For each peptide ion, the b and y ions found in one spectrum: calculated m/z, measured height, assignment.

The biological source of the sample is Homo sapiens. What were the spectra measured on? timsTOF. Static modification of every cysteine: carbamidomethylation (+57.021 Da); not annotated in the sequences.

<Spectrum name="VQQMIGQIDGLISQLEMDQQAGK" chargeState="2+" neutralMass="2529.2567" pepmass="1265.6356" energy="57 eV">
<mz>356.1928 403.2299 487.2333 531.2885 600.3174 646.3155 657.3389 777.3560 785.3975 898.4815 906.3986 1013.5084 1019.4826 1147.5413 1234.5732 1296.6980 1347.6573 1383.7301 1511.7887 1632.7898</mz>
<rel_int>0.414 0.296 1.000 0.527 0.201 0.402 0.343 0.811 0.225 0.266 0.183 0.367 0.367 0.314 0.107 0.325 0.290 0.124 0.118 0.355</rel_int>
<label>"b3" "y4" "b4" "y5" "b5" "y6" "b6" "y7" "b7" "b8" "y8" "b9" "y9" "y10" "y11" "b12" "y12" "b13" "b14" "y15"</label>
</Spectrum>

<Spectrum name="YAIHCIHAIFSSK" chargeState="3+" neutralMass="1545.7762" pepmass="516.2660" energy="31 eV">
<mz>321.1768 395.2163 468.2453 483.7343 485.2507 581.3293 600.3032 645.2814 652.3665 758.3654 789.4254 902.5094 966.4614 1062.5400 1079.5455</mz>
<rel_int>0.309 1.000 0.257 0.330 0.361 0.618 0.681 0.110 0.476 0.115 0.822 0.246 0.330 0.262 0.272</rel_int>
<label>"y3" "y7++" "y4" "b8++" "b4" "y5" "y10++" "b5" "y6" "b6" "y7" "y8" "b8" "y9" "b9"</label>
</Spectrum>

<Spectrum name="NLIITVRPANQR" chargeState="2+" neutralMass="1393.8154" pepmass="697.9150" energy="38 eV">
<mz>341.2183 417.2205 585.3104 654.4185 810.5196 941.5275 1054.6116 1092.6523</mz>
<rel_int>0.797 0.946 0.622 0.729 1.000 0.716 0.351 0.622</rel_int>
<label>"b3" "y3" "y5" "b6" "b7" "y8" "y9" "b10"</label>
</Spectrum>

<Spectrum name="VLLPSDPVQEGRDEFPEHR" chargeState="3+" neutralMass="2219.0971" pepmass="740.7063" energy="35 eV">
<mz>213.1598 312.1779 326.2438 538.2732 571.7705 646.3539 685.3416 749.8553 798.3817 855.8951 899.4112 947.9376 1004.4796 1061.0216 1142.5337</mz>
<rel_int>0.481 0.390 0.193 0.178 0.617 0.178 0.246 0.307 0.201 0.333 0.651 1.000 0.352 0.273 0.280</rel_int>
<label>"b2" "y2" "b3" "y4" "y9++" "b12++" "y5" "y12++" "y13++" "y14++" "y15++" "y16++" "y17++" "y18++" "y9"</label>
</Spectrum>

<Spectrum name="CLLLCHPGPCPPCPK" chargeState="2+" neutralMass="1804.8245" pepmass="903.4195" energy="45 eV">
<mz>387.2061 404.1962 500.2901 598.3018 894.4324 1009.4594 1419.6331</mz>
<rel_int>0.565 0.467 1.000 0.353 0.533 0.680 0.271</rel_int>
<label>"b3" "y3" "b4" "y5" "b7" "y9" "y12"</label>
</Spectrum>